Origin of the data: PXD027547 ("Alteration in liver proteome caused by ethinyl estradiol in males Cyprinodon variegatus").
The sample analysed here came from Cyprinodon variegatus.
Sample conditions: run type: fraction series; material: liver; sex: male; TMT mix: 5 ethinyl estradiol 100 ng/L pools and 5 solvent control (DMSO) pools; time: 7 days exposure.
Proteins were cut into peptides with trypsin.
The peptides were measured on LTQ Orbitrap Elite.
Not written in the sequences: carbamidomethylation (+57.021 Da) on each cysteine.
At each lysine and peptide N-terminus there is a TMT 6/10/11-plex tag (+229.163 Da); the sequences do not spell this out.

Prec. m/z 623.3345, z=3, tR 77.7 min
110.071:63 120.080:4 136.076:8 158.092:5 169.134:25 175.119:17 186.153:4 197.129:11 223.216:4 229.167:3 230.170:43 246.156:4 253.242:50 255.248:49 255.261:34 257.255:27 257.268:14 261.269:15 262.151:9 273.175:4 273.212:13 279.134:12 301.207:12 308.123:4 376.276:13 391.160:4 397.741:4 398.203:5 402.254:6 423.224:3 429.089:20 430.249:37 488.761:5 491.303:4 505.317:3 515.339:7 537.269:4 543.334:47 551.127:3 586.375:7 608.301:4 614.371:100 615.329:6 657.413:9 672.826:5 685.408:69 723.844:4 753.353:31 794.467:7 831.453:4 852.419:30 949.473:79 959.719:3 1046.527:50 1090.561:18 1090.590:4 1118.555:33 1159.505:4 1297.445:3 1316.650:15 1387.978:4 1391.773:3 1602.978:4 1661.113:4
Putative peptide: AEIAAHPPVEGSYAAR (confidence 99%)
PTMs: only the fixed ones; Calculated mass: 1866.9791 Da; Precursor error: +1.4 ppm; Share of listed intensity explained: 62%; Bond coverage: 11 of 15; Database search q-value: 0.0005; Neutral mass: 1866.982 Da; Order not fixed by the main ion series: E10-A14
Marked peaks:
175.119 → y1+
246.156 → y2+
753.353 → y7+
852.419 → y8+
949.473 → y9+
1046.527 → y10+
301.207 → b1+
430.249 → b2+
543.334 → b3+
614.371 → b4+
685.408 → b5+
158.092 → y1-NH3+
273.212 → a1+
402.254 → a2+
515.339 → a3+
586.375 → a4+
657.413 → a5+
169.134 → internal-PV-CO
197.129 → internal-PV
308.123 → internal-GSY
423.224 → internal-PPVE
110.071 → imm H
136.076 → imm Y
230.170 → tag ion